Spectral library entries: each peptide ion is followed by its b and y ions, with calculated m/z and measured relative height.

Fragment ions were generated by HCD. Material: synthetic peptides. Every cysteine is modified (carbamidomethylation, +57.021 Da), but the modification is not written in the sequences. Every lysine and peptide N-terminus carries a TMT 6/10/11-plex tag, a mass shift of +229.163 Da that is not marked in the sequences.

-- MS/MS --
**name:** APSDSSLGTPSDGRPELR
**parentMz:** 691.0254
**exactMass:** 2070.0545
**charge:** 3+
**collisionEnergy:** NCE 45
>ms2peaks
[288.203,1000] y2+; [301.207,950] b1+; [175.119,940] y1+; [600.319,910] b4+; [514.298,680] y4+;
[364.214,610] y6++; [774.383,570] b6+; [687.351,360] b5+; [727.421,180] y6+; [485.292,160] b3+;
[944.489,140] b8+; [887.467,110] b7+; [257.653,90] y4++; [513.770,90] y9++; [417.246,70] y3+;
[736.379,50] y14++; [1026.533,40] y9+; [398.260,30] b2+; [885.935,30] y17++; [1045.536,30] b9+;
[335.703,20] y5++; [421.728,20] y7++; [592.805,20] y11++; [837.408,20] y16++; [842.448,20] y7+;
[1142.589,20] b10+; [649.347,10] y12++

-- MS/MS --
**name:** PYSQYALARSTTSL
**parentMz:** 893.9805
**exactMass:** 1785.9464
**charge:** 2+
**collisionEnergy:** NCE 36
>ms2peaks
[939.477,1000] b6+; [705.377,640] b4+; [868.440,560] b5+; [640.353,520] b9++; [1052.561,520] b7+;
[490.286,500] b2+; [1297.675,490] y12+; [1082.584,400] y10+; [577.318,390] b3+; [828.433,340] b13++;
[919.521,340] y9+; [1123.599,310] b8+; [735.400,240] y7+; [1210.643,240] y11+; [1460.738,200] y13+;
[219.134,190] y2+; [848.484,170] y8+; [734.393,150] b11++; [784.917,140] b12++; [664.362,130] y6+;
[683.869,100] b10++; [320.182,40] y3+

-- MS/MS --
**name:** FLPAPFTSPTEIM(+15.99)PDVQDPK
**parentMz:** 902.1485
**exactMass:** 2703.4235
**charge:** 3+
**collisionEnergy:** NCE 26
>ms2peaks
[902.534,1000] b6+; [473.328,190] y2+; [1027.562,180] y7+; [514.285,130] y7++; [1090.613,90] b8+;
[658.413,70] b4+; [587.802,40] y8++; [716.414,40] y4+; [807.916,40] y12++; [490.323,30] b2+;
[1003.581,30] b7+; [1174.598,30] y8+; [588.355,20] y3+; [815.482,20] y5+; [376.276,10] y1+;
[1288.714,10] b10+; [1417.756,10] b11+; [1677.876,10] b13+

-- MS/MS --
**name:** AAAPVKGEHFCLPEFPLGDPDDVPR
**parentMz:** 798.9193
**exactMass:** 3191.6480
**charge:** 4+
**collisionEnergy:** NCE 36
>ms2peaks
[698.347,1000] y6+; [1080.532,430] y10+; [591.866,380] b8++; [542.966,330] b11+++; [660.395,320] b9++;
[440.599,290] b9+++; [371.240,280] y3+; [813.945,230] b11++; [486.267,190] y4+; [983.479,180] y9+;
[870.395,160] y8+; [733.930,150] b10++; [372.244,140] b2+; [272.172,130] y2+; [580.660,130] b12+++;
[870.487,130] b12++; [443.282,120] b3+; [489.622,120] b10+++; [540.770,100] y10++; [656.026,90] b14+++;
[175.119,80] y1+; [1453.696,70] y13+; [498.834,60] b6++; [527.345,60] b7++; [1227.600,60] y11+;
[301.207,50] b1+; [349.677,50] y6++; [813.374,40] y7+; [614.304,30] y11++; [1057.069,30] b15++;
[601.294,20] y5+; [613.011,20] b13+++; [639.403,20] b5+; [794.101,20] b18+++; [1182.725,20] b8+;
[1356.643,20] y12+

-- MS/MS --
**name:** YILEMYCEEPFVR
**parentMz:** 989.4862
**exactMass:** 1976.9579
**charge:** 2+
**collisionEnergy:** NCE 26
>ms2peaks
[518.309,1000] y4+; [1460.664,890] b9+; [506.318,660] b2+; [393.234,620] b1+; [1472.655,620] y11+;
[748.444,550] b4+; [647.351,450] y5+; [879.485,440] b5+; [619.402,430] b3+; [175.119,410] y1+;
[1359.571,410] y10+; [1099.488,390] y8+; [1585.739,370] y12+; [1230.528,350] y9+; [1331.621,350] b8+;
[1042.548,310] b6+; [936.424,160] y7+; [1202.579,100] b7+; [1803.854,90] b12+; [776.394,70] y6+;
[1704.785,60] b11+

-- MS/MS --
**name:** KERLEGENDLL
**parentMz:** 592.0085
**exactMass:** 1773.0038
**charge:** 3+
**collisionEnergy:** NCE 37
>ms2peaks
[765.420,1000] b9++; [132.102,202] y1+; [707.906,167] b8++; [650.885,143] b7++; [557.853,95] b5++;
[245.186,60] y2+; [294.218,48] b1++; [436.790,48] b3++; [586.364,48] b6++; [358.739,36] b2++;
[493.332,12] b4++; [587.428,12] b1+

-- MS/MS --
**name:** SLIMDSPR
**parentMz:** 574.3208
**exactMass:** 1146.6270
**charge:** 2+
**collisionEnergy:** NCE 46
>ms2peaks
[359.204,1000] y3+; [430.286,900] b2+; [175.119,750] y1+; [543.370,660] b3+; [317.202,640] b1+;
[789.438,470] b5+; [272.172,320] y2+; [674.411,160] b4+; [605.271,70] y5+; [718.355,60] y6+;
[474.231,50] y4+; [831.439,40] y7+; [876.470,40] b6+